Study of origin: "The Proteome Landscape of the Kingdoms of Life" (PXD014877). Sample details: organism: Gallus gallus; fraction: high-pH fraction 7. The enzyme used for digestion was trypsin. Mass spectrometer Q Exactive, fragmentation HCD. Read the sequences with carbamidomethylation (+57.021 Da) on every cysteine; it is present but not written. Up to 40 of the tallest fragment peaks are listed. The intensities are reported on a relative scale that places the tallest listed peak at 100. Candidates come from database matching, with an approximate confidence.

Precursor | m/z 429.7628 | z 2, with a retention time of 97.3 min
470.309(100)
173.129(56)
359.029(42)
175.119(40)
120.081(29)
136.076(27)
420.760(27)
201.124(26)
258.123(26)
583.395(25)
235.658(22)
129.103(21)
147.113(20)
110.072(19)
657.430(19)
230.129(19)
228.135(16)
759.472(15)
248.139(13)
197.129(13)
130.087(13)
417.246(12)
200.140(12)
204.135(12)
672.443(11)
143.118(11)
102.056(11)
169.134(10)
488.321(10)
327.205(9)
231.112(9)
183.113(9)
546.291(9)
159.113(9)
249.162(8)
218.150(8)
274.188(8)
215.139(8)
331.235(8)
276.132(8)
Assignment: QFIPVVR - 0.90
PTMs: none
Monoisotopic mass: 857.5123 Da
Error: -1.5 ppm
Matched intensity: 39%
Bond coverage: 4 of 6
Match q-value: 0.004
Source protein: RRN3 homolog, RNA polymerase I transcription factor (RRN3, A0A8V0Z6C4)
Stretches of unproven order: Q1-F2, P4-V5
Peak labels: 120.081 (immonium F); 175.119 (y1+); 235.658 (y4++); 248.139 (a2+); 258.123 (b2-H2O+); 274.188 (y2+); 276.132 (b2+); 420.760 (precursor-H2O++); 470.309 (y4+); 583.395 (y5+)